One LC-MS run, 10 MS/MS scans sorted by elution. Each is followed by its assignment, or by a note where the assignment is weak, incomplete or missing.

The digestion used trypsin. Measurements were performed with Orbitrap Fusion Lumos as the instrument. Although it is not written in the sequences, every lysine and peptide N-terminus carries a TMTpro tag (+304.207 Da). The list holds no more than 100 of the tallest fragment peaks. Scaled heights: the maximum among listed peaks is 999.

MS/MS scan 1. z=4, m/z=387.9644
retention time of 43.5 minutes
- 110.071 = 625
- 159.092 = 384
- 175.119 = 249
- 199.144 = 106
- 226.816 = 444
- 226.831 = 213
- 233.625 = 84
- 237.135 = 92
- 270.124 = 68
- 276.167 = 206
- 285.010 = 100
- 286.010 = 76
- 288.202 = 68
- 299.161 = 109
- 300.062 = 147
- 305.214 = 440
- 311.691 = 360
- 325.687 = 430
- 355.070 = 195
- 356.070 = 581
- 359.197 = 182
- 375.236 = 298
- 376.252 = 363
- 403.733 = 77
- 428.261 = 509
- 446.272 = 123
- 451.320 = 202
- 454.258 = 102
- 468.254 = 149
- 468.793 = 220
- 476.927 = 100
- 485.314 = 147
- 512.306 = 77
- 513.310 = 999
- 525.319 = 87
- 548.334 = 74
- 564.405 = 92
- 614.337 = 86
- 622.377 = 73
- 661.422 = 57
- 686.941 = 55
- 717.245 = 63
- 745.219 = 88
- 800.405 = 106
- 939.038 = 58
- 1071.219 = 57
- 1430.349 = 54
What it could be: no confident match

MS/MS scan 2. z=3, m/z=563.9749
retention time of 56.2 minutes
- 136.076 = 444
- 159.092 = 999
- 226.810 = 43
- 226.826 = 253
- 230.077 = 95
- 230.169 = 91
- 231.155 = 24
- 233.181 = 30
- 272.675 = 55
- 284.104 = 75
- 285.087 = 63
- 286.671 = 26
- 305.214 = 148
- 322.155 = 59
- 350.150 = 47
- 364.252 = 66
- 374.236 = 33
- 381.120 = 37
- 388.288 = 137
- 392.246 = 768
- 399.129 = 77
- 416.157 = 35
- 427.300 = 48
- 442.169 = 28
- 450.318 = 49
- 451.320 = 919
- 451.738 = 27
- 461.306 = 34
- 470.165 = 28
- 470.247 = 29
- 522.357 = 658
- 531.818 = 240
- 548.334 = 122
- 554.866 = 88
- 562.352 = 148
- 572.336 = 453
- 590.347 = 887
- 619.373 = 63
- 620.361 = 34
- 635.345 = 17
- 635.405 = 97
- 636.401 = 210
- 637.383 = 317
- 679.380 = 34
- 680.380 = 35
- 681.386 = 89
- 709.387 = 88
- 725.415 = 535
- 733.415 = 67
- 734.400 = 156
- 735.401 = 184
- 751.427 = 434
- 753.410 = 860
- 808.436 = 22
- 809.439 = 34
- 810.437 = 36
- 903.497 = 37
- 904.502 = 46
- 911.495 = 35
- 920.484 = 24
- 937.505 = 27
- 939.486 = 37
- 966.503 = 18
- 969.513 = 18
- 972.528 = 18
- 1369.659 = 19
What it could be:
* SPTYWNN[Deamidated]AK, 85%
* SPTYWN[Deamidated]NAK, 15%
What each peak is for the leading candidate:
y1	451.320
y2	522.357
y3	637.383
y4	751.427
y5	937.505
b1	392.246
b3	590.347
b4	753.410
b5	939.486
y3-H2O	619.373
y3-NH3	620.361
y4-H2O	733.415
y4-NH3	734.400
y5-NH3	920.484
b3-H2O	572.336
b4-H2O	735.401
a1	364.252
a2	461.306
a3	562.352
a4	725.415
a5	911.495
int(NN[Deamidated])	230.077
int(YW-CO)	322.155
int(YW)	350.150
int(WNN[Deamidated])	416.157
imm(Y)	136.076
imm(W)	159.092
cleaved tag	305.214

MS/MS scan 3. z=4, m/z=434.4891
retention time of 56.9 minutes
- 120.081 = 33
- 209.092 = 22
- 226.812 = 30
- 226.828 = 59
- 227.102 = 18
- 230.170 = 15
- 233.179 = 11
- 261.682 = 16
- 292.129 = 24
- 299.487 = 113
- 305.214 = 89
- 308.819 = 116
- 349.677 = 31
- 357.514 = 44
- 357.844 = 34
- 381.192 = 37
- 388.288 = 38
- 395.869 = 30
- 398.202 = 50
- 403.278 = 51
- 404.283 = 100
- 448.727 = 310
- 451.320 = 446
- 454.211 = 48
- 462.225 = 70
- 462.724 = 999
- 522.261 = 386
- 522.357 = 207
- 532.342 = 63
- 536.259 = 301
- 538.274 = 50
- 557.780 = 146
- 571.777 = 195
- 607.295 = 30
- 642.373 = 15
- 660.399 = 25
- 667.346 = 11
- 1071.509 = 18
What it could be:
* VQQPEFAAAK and a calcium ion in place of two protons (+37.947 Da), position not fixed by the fragments, 90%
What each peak is:
y1	451.320
y2	522.357
y2²⁺	261.682
y7²⁺	538.274
b1	404.283
b2	532.342
b3	660.399
b6	1071.509
imm(F)	120.081
cleaved tag	305.214

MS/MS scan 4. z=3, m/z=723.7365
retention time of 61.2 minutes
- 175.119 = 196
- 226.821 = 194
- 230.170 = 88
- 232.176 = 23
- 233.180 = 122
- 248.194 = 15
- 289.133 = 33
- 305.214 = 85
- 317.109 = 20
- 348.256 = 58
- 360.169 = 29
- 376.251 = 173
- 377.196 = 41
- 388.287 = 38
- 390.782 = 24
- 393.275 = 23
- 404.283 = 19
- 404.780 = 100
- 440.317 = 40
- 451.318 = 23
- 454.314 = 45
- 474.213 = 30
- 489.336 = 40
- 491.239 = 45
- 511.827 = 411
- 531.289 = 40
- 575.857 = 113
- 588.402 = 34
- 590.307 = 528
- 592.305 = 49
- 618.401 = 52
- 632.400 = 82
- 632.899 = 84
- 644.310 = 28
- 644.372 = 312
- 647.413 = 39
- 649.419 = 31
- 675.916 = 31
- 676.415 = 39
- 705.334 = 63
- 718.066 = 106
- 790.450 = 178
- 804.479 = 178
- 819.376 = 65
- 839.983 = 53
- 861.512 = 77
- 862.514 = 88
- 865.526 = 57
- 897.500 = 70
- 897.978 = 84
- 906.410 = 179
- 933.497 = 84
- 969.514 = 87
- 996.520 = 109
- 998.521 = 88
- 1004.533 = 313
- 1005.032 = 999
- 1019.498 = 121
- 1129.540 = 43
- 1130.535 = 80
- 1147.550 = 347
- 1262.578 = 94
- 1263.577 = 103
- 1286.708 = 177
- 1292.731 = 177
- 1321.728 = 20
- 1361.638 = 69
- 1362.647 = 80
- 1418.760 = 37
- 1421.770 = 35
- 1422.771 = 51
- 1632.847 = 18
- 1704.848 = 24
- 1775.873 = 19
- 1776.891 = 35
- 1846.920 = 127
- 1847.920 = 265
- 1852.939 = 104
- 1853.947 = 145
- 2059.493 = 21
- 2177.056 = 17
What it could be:
* AKVDQLSNDVNAMR, 99%
What each peak is:
y1	175.119
y3	377.196
y4	491.239
y5	590.307
y6	705.334
y7	819.376
y8	906.410
y9	1019.498
y10	1147.550
y11	1262.578
y12	1361.638
b1	376.251
b2²⁺	404.780
b3²⁺	454.314
b4²⁺	511.827
b5²⁺	575.857
b6²⁺	632.400
b7²⁺	675.916
b9²⁺	790.450
b10²⁺	839.983
y2-NH3	289.133
y3-NH3	360.169
y4-NH3	474.213
y10-H2O	1129.540
a1	348.256
p-NH3³⁺	718.066
int(SND)	317.109
cleaved tag	305.214
b6²⁺ isotope	632.899
b7²⁺ isotope	676.415
y11 isotope	1263.577
y12 isotope	1362.647

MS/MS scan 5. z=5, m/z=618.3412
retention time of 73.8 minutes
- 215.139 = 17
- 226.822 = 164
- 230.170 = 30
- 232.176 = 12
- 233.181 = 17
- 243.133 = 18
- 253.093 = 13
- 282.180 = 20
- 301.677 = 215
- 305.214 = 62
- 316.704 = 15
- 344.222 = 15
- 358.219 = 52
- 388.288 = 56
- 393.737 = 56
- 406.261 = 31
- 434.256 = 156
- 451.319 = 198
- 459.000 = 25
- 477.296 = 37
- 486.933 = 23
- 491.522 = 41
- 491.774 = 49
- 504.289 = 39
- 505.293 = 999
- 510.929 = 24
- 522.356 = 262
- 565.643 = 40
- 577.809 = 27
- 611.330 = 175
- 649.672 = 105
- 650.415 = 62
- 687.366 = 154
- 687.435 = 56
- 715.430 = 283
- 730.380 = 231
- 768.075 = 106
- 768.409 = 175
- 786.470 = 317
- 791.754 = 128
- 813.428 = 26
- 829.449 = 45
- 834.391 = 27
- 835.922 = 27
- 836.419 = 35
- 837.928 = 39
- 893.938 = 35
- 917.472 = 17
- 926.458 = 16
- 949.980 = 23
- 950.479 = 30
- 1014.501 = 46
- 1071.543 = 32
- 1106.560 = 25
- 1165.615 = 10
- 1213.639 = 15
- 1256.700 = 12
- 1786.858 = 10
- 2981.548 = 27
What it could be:
* EAPLAIELDHDKVMNMQAK and a sodium ion in place of a proton (+21.982 Da), position not fixed by the fragments, 90%
What each peak is:
y1	451.319
y2	522.356
y3	650.415
y9³⁺	565.643
y10³⁺	611.330
y11³⁺	649.672
y12³⁺	687.366
y13³⁺	730.380
y14³⁺	768.075
y15³⁺	791.754
y16³⁺	829.449
b1	434.256
b2	505.293
b4	715.430
b5	786.470
b9	1256.700
b16³⁺	813.428
a1	406.261
a2	477.296
a4	687.435
int(IE-CO)	215.139
int(IE)	243.133
int(DH)	253.093
int(APL)	282.180
cleaved tag	305.214
y14³⁺ isotope	768.409

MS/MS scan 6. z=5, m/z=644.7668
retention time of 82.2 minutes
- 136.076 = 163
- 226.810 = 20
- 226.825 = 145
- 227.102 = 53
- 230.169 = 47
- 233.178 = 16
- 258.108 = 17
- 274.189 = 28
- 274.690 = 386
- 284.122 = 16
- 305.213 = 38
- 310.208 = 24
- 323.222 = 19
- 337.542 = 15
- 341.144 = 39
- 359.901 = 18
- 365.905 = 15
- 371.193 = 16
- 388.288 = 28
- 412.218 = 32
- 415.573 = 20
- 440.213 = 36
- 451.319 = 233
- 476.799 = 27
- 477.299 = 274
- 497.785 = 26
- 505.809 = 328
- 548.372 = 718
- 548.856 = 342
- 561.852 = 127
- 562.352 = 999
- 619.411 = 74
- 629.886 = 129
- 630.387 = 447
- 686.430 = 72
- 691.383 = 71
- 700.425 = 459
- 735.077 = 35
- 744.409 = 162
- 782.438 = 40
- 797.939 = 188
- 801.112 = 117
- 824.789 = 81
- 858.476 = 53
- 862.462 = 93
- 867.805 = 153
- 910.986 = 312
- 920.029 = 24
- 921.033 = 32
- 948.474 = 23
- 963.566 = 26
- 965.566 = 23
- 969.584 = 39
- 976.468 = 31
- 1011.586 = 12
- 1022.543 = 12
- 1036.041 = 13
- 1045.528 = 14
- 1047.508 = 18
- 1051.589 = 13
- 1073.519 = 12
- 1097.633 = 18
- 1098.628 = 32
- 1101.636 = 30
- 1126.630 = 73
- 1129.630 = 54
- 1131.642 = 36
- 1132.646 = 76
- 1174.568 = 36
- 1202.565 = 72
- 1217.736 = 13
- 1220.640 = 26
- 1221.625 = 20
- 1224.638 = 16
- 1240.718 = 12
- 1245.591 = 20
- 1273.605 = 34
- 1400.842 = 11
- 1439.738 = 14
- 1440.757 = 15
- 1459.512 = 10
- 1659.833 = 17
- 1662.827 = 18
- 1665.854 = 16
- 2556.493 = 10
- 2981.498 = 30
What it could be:
* TKDGIYLPEGGVIQEIGAEAPK + a sodium ion in place of a proton (+21.982 Da) (site open), 90%
What each peak is:
y1	451.319
y2	548.372
y2²⁺	274.690
y3	619.411
y3²⁺	310.208
y7	1011.586
y10²⁺	691.383
y13²⁺	797.939
y14²⁺	862.462
y15²⁺	910.986
b3²⁺	477.299
b4²⁺	505.809
b5²⁺	562.352
b7²⁺	700.425
b12²⁺	920.029
int(PE)	227.102
int(QE)	258.108
int(PEG)	284.122
int(PEGG)	341.144
int(IQE)	371.193
int(PEGGV)	440.213
imm(Y)	136.076
cleaved tag	305.213

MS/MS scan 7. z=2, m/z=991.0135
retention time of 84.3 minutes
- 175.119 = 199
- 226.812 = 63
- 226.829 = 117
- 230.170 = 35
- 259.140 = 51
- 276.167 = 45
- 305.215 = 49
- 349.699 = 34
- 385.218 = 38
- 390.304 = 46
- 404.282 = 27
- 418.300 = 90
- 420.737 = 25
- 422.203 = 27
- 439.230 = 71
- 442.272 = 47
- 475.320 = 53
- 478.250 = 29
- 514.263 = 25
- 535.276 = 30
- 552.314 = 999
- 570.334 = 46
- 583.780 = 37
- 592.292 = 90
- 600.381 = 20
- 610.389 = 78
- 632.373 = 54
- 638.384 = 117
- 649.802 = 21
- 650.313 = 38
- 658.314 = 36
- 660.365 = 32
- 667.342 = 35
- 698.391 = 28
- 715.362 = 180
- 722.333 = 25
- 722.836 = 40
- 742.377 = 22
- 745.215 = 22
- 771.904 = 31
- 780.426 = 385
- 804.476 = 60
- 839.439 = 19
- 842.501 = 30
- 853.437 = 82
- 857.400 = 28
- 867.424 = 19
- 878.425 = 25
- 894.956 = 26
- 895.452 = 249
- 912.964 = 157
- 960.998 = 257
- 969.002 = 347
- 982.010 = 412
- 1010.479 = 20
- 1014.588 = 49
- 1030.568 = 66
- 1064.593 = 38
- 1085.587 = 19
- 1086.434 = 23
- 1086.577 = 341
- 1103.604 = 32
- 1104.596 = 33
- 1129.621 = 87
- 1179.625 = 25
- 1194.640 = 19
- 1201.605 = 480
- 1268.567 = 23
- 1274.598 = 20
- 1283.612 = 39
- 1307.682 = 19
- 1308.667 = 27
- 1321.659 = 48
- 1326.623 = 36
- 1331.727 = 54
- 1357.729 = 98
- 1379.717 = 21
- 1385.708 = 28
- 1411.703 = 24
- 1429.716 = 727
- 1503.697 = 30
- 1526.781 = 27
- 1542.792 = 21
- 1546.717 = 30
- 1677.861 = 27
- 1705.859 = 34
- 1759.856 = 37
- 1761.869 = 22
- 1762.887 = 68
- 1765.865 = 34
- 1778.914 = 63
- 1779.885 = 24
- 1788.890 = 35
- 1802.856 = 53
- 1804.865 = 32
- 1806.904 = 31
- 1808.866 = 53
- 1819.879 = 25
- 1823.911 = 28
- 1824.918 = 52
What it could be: unassigned

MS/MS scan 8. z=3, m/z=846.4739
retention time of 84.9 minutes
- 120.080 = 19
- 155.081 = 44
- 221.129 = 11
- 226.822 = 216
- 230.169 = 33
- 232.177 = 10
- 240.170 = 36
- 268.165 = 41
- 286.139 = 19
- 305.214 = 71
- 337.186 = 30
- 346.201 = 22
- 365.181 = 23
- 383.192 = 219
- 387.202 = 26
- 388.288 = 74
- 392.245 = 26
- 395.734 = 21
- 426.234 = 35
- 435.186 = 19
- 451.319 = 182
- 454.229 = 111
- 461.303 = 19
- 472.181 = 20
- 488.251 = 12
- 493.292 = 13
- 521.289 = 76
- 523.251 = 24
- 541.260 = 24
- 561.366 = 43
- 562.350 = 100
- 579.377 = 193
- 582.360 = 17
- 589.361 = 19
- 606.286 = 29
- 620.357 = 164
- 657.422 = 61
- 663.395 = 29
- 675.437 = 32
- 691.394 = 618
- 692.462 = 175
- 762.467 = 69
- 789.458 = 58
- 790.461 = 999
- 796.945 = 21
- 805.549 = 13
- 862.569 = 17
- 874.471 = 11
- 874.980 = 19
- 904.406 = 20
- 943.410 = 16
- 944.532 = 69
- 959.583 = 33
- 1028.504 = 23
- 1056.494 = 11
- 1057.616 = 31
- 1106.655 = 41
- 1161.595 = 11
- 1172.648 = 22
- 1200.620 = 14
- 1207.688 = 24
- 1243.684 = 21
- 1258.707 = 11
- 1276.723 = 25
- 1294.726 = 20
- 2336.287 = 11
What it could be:
* SEVAVPGIDASTFD[Dehydrated]GIIQK, 85%
* anything else, 15%
What each peak is:
y1	451.319
y2	579.377
y3	692.462
y4	805.549
y5	862.569
y6	959.583
y7	1106.655
y8	1207.688
y9	1294.726
b1	392.245
b2	521.289
b3	620.357
b4	691.394
b5	790.461
b7	944.532
b8	1057.616
b9	1172.648
b10	1243.684
y2-H2O	561.366
y2-NH3	562.350
y3-NH3	675.437
y9-H2O	1276.723
a2	493.292
a4	663.395
a5	762.467
int(PG)	155.081
int(AVP)	268.165
int(GID)	286.139
int(PGID)	383.192
int(PGIDA)	454.229
int(PGIDAS)	541.260
imm(F)	120.080
cleaved tag	305.214

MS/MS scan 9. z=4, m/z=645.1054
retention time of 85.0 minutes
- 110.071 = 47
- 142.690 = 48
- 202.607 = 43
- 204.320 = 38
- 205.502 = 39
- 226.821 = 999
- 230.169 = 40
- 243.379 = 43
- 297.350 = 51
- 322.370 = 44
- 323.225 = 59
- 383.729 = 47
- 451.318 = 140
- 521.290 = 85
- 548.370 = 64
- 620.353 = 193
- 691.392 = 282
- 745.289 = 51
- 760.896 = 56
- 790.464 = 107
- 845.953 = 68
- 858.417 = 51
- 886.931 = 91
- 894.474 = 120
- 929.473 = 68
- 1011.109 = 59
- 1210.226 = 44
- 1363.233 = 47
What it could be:
* SEVAVPGIDASTFDGIIQK, carrying a sodium ion in place of a proton (+21.982 Da) at an undetermined site, 40%
* anything else, 60%
What each peak is:
y1	451.318
y11²⁺	760.896
y13²⁺	845.953
y14²⁺	894.474
b2	521.290
b3	620.353
b4	691.392
b5	790.464

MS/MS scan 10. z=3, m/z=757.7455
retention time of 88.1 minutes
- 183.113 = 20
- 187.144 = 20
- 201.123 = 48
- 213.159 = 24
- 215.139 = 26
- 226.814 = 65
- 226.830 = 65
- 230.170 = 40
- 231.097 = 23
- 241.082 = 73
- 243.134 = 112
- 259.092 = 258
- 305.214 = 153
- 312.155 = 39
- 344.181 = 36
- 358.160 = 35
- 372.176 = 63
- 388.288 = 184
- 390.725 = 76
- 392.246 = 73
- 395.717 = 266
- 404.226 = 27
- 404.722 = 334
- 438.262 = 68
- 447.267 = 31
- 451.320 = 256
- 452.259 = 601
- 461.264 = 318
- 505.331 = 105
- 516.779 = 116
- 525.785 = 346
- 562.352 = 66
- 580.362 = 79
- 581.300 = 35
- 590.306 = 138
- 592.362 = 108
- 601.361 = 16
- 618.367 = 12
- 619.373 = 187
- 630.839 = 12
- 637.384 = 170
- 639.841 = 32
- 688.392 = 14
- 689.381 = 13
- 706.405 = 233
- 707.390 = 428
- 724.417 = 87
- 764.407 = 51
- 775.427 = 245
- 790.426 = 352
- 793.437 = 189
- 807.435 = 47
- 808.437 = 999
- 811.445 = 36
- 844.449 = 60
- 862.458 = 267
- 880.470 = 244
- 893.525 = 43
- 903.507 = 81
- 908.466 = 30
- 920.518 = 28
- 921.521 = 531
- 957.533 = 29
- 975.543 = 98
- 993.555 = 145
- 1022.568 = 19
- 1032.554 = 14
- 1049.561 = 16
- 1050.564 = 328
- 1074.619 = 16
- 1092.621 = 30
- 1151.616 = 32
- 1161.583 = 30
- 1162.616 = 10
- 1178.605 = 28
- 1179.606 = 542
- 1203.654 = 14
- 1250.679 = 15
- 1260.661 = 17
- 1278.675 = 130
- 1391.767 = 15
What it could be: none found